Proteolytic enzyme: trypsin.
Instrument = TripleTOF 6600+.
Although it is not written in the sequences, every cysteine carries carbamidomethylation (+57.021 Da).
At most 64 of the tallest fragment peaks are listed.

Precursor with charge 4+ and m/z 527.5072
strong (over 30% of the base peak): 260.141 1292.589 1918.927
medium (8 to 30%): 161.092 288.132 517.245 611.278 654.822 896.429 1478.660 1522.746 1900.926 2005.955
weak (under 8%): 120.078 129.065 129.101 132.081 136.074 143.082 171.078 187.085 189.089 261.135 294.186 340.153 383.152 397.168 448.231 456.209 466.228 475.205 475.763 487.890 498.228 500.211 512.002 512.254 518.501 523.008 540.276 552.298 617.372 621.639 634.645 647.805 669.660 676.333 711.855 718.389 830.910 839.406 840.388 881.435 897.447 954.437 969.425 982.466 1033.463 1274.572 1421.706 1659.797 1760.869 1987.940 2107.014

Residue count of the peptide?
The peptide has 18 residues.

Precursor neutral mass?
2106.000 Da. Working: subtract the proton mass 1.00728 from the m/z, then multiply by 4.

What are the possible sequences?
TSGTTHTINDEERIEFTR
Estimated probability: 99%
Runners-up: none

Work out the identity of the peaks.
1918.927 -> y16, 2005.955 -> y17, 611.278 -> b16^3, 161.092 -> a2, 896.429 -> b9-NH3, 1522.746 -> y12, 654.822 -> y10^2, 1900.926 -> y16-H2O, 189.089 -> b2, 1987.940 -> y17-H2O, 540.276 -> y8^2, 523.008 -> precursor-H2O^4, 2107.014 -> precursor, 1659.797 -> y13, 1421.706 -> y11, 475.763 -> y7^2, 120.078 -> Imm-F, 466.228 -> y15^4, 171.078 -> b2-H2O, 1760.869 -> y14